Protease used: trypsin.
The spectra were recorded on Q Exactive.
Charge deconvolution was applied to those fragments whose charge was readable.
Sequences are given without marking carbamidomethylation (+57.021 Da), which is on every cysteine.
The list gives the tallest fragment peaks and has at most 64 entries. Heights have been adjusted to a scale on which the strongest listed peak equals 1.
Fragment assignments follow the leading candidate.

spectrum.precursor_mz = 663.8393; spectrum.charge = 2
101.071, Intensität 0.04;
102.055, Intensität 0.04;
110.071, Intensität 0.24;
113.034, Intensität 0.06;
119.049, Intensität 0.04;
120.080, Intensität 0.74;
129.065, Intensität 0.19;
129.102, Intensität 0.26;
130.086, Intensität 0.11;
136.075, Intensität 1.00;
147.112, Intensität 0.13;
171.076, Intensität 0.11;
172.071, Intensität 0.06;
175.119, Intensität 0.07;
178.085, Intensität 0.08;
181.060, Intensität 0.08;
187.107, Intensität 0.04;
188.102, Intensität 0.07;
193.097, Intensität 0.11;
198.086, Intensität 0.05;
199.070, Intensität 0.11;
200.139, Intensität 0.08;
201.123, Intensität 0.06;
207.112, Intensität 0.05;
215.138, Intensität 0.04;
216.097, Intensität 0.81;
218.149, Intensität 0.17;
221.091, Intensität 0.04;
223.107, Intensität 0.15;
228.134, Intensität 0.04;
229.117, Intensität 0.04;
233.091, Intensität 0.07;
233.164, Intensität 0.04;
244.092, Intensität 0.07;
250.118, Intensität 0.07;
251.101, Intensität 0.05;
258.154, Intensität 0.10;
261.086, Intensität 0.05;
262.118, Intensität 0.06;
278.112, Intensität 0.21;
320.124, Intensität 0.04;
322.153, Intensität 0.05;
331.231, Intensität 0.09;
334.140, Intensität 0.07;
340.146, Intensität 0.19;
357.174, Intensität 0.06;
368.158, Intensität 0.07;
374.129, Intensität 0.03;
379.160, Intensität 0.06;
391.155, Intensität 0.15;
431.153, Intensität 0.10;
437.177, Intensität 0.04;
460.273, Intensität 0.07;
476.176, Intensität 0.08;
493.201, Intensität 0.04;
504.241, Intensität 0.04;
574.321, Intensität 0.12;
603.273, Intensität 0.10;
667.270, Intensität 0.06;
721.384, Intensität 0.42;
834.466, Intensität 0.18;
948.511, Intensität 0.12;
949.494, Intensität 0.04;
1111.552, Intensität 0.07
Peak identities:
* 147.11 = y1 +K
* 218.15 = y2 +A
* 331.23 = y3 +L
* 460.27 = y4 +E
* 574.32 = y5 +N
* 721.38 = y6 +F
* 834.47 = y7 +I
* 948.51 = y8 +N
* 216.10 = b2 +TN
* 379.16 = b3 +Y
* 493.20 = b4 +N
* 129.10 = y1-H2O
* 130.09 = y1-NH3
* 200.14 = y2-H2O
* 201.12 = y2-NH3
* 198.09 = b2-H2O
* 199.07 = b2-NH3
* 476.18 = b4-NH3
* 188.10 = a2
* 228.13 = internal-NI
* 244.09 = internal-NE
* 250.12 = internal-NY-CO
* 262.12 = internal-FN
* 278.11 = internal-NY
* 357.17 = internal-NEL
* 504.24 = internal-IFNE
* 102.06 = immonium E
* 120.08 = immonium F
* 136.08 = immonium Y
Proposed sequence: TNYNIFNELAK
Posterior probability: 99%
Share of listed intensity explained: 66%; Backbone bonds with an ion: 9 of 10; Order not fixed by the main ion series: T1-N2